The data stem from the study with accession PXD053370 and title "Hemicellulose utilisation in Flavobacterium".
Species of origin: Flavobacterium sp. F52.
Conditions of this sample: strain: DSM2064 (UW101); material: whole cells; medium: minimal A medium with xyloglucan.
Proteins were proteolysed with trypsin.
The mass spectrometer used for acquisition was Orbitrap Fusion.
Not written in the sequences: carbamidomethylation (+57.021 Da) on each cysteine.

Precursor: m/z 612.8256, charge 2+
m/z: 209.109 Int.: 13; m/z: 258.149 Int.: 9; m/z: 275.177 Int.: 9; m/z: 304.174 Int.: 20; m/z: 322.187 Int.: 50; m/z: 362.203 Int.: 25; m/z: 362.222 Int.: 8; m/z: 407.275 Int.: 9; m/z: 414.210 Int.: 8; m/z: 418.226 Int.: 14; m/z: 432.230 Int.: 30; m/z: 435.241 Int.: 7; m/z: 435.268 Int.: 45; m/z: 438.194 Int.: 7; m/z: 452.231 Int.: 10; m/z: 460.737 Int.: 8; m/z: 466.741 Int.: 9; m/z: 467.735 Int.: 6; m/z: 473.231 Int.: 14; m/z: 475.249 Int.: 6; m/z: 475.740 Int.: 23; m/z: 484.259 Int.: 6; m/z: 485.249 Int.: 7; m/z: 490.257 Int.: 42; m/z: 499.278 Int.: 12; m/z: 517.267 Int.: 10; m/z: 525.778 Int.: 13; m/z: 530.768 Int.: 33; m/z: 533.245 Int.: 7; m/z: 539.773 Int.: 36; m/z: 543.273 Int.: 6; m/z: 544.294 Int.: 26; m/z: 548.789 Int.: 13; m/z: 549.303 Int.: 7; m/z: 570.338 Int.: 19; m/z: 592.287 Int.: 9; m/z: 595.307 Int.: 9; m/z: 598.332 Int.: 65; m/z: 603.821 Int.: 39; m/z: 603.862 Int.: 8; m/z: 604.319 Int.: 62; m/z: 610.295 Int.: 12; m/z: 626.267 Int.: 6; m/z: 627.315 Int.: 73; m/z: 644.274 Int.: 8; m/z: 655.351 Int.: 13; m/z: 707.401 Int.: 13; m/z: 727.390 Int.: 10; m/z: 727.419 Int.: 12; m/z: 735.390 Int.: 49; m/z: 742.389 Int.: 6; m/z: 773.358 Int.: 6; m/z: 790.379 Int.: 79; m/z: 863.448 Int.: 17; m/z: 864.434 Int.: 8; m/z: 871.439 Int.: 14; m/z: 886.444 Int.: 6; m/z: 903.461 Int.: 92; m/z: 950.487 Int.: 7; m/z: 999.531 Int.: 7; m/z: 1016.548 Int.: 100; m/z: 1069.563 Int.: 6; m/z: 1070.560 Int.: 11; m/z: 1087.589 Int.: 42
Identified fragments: 362.203 y3, 490.257 y4, 627.315 y5, 790.379 y6, 903.461 y7, 452.231 y7²⁺, 1016.548 y8, 1087.589 y9, 544.294 y9²⁺, 322.187 b3, 435.268 b4, 598.332 b5, 735.390 b6, 863.448 b7, 432.230 b7²⁺, 950.487 b8, 475.740 b8²⁺, 539.773 b9²⁺, 258.149 y2-NH3, 473.231 y4-NH3, 610.295 y5-NH3, 773.358 y6-NH3, 886.444 y7-NH3, 999.531 y8-NH3, 1069.563 y9-H2O, 1070.560 y9-NH3, 304.174 b3-H2O, 466.741 b8-H2O²⁺, 530.768 b9-H2O²⁺, 407.275 a4, 570.338 a5, 603.821 p-H2O²⁺, 604.319 p-NH3²⁺, 414.210 internal LYH
Top hit: HAILYHQSQK
Match confidence: very strong, 99%
PTMs: none | Elemental formula: C55H85N17O15 | Monoisotopic mass: 1223.6411 Da | Backbone bonds with an ion: 9 of 9 | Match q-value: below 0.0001 | Observed mass: 1223.637 Da | Order taken from the database: none